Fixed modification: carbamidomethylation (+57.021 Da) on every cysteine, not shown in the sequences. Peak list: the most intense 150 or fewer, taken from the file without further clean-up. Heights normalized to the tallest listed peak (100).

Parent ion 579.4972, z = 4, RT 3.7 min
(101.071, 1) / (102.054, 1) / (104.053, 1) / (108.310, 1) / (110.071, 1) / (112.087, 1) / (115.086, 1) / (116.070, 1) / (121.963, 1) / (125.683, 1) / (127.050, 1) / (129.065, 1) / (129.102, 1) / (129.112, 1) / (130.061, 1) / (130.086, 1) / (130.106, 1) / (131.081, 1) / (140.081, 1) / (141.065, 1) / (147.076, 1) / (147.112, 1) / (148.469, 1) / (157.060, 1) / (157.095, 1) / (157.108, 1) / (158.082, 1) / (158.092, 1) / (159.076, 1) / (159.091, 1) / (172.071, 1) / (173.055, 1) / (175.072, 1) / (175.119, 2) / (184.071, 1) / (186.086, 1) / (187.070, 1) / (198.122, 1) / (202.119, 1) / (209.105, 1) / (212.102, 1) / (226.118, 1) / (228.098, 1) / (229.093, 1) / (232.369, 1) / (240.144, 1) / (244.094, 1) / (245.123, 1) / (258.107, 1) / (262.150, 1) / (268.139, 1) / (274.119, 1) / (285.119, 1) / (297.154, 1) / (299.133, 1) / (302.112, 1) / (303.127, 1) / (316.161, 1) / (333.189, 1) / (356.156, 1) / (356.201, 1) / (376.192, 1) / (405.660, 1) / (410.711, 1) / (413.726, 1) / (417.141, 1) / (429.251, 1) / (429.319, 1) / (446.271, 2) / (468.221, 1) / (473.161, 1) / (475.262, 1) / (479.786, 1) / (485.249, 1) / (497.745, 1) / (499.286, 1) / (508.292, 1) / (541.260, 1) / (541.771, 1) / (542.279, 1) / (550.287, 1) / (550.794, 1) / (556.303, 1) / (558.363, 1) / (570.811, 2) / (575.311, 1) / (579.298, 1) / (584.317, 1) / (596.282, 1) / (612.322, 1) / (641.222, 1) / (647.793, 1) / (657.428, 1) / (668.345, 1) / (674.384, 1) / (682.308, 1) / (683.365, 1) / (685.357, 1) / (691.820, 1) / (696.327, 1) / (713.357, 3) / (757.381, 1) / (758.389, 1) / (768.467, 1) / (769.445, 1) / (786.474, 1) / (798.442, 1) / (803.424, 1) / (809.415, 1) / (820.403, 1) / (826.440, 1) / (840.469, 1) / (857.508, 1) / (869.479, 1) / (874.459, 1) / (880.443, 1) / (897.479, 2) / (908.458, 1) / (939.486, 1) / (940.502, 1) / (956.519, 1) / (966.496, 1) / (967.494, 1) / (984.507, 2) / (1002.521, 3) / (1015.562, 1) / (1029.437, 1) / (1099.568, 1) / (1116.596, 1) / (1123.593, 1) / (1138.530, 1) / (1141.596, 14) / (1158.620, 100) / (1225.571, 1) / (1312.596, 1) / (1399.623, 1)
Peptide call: GDGQDWDAASSSGSSSHAHVNSR
Posterior probability: 0.60
Measured neutral mass: 2313.960 Da
Peaks accounted for:
- 175.119: y1
- 262.150: y2
- 376.192: y3
- 475.262: y4
- 612.322: y5
- 683.365: y6
- 820.403: y7
- 410.711: y7++
- 497.745: y9++
- 541.260: y10++
- 1138.530: y11
- 1225.571: y12
- 1312.596: y13
- 1399.623: y14
- 173.055: b2
- 473.161: b5
- 157.108: y1-H2O
- 158.092: y1-NH3
- 245.123: y2-NH3
- 647.793: y13-H2O++
- 641.222: b6-H2O
- 101.071: immonium Q
- 110.071: immonium H
- 112.087: immonium R-NH3
- 129.112: immonium R
- 159.091: immonium W

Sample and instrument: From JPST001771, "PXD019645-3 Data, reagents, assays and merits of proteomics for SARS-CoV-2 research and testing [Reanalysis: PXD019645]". Proteins were proteolysed with trypsin. Instrument: Orbitrap Fusion Lumos.